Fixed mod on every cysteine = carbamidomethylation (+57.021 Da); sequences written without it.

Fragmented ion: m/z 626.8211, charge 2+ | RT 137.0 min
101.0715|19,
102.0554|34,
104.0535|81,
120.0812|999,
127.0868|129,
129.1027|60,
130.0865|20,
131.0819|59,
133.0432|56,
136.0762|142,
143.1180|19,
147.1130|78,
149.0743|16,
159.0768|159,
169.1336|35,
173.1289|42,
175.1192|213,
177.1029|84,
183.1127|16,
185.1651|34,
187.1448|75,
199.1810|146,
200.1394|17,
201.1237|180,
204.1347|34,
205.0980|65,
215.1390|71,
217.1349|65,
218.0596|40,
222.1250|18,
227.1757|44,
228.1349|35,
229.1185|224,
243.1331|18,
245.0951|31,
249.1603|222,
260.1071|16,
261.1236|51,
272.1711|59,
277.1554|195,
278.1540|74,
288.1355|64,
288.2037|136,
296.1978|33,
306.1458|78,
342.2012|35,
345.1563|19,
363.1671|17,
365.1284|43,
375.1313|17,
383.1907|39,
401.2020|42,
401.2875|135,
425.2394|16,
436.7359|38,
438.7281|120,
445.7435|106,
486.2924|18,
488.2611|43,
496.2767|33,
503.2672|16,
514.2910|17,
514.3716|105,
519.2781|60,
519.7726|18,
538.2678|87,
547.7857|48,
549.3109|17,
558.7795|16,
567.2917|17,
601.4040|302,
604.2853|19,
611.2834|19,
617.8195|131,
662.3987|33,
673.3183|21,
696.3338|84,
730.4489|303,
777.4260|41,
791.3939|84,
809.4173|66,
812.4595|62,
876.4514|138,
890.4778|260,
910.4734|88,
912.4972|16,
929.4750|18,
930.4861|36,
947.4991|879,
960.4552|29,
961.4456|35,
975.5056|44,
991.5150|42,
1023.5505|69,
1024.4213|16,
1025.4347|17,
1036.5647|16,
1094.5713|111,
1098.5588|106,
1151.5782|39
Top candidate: TGFGCESLLLR [99%]
PTMs: only the fixed ones
Chemical formula: C54H89N15O17S
Monoisotopic mass: 1251.6282 Da
Precursor error: -0.4 ppm
Matched intensity: 59%
Order not fixed by the main ion series: T1-G2
Matched peaks: 175.1192 = y1; 288.2037 = y2; 401.2875 = y3; 514.3716 = y4; 601.4040 = y5; 730.4489 = y6; 890.4778 = y7; 445.7435 = y7²⁺; 947.4991 = y8; 1094.5713 = y9; 547.7857 = y9²⁺; 159.0768 = b2; 306.1458 = b3; 363.1671 = b4; 436.7359 = y7-H2O²⁺; 567.2917 = y10-H2O²⁺; 288.1355 = b3-H2O; 345.1563 = b4-H2O; 131.0819 = a2; 278.1540 = a3; 617.8195 = p-H2O²⁺; 173.1289 = int SL-CO; 177.1029 = int GF-CO; 183.1127 = int SL-H2O; 199.1810 = int LL-CO; 201.1237 = int SL; 205.0980 = int GF; 218.0596 = int GC; 227.1757 = int LL; 365.1284 = int FGC; 102.0554 = E immonium; 120.0812 = F immonium; 133.0432 = C(cam) immonium

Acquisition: Taxonomy: Homo sapiens. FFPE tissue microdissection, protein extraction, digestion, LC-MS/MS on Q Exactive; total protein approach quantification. Sample conditions: material: colorectal tissue, microdissected cells (FFPE); clinical group: adenoma. The protease here was trypsin. These are HCD spectra.